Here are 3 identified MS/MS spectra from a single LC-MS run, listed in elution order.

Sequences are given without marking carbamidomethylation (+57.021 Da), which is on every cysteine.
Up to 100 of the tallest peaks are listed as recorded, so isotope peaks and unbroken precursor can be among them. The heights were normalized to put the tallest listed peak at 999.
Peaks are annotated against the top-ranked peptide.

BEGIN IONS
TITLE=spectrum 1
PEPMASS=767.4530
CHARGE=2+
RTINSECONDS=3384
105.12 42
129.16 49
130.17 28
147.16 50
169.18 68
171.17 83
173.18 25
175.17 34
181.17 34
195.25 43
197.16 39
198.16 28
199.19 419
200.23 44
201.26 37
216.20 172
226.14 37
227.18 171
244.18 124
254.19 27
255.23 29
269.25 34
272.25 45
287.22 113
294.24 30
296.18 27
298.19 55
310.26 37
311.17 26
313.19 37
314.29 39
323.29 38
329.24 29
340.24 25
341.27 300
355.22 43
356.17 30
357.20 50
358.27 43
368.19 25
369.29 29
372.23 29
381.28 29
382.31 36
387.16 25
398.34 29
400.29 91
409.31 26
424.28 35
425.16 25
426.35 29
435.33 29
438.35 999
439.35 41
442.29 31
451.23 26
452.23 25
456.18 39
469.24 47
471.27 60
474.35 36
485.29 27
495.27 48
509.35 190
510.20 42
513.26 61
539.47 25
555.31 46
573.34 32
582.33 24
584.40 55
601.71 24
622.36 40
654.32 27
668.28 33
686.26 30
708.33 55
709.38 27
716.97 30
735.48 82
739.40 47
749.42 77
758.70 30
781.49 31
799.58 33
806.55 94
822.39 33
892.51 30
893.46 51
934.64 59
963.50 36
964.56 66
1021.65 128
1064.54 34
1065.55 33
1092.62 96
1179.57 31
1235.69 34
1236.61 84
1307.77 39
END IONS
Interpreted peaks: 129.16 y1-18; 147.16 y1; 199.19 a2; 226.14 y2-18; 227.18 b2; 244.18 y2; 296.18 b3-18; 314.29 b3; 341.27 y3; 424.28 b4-18; 438.35 y4; 439.35 y4 isotope; 442.29 b4; 485.29 a5; 495.27 b5-18; 509.35 y5; 510.20 y5 isotope; 513.26 b5; 582.33 b6-18; 622.36 y6; 735.48 y7; 781.49 b8-18; 799.58 b8; 806.55 y8; 934.64 y9; 1021.65 y10; 1092.62 y11; 1307.77 y13
Possible sequences:
- LISQASQALIAPPPK (99%)

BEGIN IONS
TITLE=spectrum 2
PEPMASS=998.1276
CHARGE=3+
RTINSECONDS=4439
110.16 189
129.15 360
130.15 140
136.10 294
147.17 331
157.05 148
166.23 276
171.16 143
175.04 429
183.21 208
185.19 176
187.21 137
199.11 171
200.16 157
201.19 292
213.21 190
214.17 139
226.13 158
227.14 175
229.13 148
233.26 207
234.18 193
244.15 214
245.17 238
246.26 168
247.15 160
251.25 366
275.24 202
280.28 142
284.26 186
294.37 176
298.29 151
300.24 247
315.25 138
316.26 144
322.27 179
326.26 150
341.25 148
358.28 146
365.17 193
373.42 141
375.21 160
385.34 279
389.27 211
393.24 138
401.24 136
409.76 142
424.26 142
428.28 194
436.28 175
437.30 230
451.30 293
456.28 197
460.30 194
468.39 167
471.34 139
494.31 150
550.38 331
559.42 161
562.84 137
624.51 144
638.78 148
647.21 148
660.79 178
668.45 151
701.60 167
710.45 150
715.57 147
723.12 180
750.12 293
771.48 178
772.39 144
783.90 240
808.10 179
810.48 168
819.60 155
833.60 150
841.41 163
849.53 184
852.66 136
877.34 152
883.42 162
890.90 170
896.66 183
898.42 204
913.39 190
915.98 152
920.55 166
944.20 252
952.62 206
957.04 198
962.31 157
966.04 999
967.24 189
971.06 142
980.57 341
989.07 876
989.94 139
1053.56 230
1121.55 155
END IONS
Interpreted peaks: 110.16 immonium H; 129.15 y1-18; 136.10 immonium Y; 147.17 y1; 226.13 b4^2; 251.25 b2; 322.27 b3; 365.17 y3; 436.28 y4; 451.30 b4; 550.38 b5; 668.45 y6-18; 849.53 y7; 980.57 y17^2; 1053.56 y9
Possible sequences:
- IHAEVPADEAPETTEGYEGFYHLASMK (99%)

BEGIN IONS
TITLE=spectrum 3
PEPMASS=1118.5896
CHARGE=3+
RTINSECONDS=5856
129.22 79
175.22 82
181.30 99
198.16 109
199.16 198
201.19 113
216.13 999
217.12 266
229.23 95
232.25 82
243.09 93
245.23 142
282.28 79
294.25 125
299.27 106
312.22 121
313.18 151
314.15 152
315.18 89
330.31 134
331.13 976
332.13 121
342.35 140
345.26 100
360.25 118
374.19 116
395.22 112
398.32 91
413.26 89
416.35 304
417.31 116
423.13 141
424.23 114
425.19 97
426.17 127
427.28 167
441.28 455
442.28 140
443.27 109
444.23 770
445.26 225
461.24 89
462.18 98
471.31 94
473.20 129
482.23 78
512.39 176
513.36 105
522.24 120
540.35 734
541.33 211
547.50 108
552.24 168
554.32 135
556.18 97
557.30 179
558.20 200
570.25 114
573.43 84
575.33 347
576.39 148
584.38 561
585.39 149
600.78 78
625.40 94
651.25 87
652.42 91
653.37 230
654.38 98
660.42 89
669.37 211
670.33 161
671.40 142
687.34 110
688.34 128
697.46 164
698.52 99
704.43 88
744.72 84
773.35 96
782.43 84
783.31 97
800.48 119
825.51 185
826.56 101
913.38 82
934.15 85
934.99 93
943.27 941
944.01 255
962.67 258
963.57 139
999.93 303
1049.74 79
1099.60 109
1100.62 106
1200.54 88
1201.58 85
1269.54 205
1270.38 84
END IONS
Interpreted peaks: 175.22 y1; 198.16 b2-18; 216.13 b2; 232.25 y2; 313.18 b3-18; 314.15 b3-17; 331.13 b3; 345.26 y3; 398.32 y4-18; 416.35 y4; 417.31 y4 isotope; 444.23 b4; 445.26 b4 isotope; 482.23 y9^2; 557.30 b5-18; 558.20 b5-17; 575.33 b5; 576.39 b5 isotope; 584.38 y6; 585.39 y6 isotope; 600.78 y11^2; 688.34 b6; 697.46 y7; 825.51 y8; 826.56 y8 isotope; 934.15 b17^2 or y18-18^2; 943.27 y18^2; 962.67 y9; 963.57 y9 isotope; 999.93 y19^2; 1099.60 y10
Possible sequences:
- NTDIMIEPTLEVIPNSVSSITHHQLPAALGR (99%)

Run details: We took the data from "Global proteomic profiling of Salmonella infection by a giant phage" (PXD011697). In terms of species, the sample is from Salmonella phage SPN3US. Recorded for this sample: material: cells; medium: M9CA medium with glucose. The protease here was trypsin. Data acquired on Orbitrap Fusion Lumos. The fragment scans are low resolution (about ±0.5 m/z).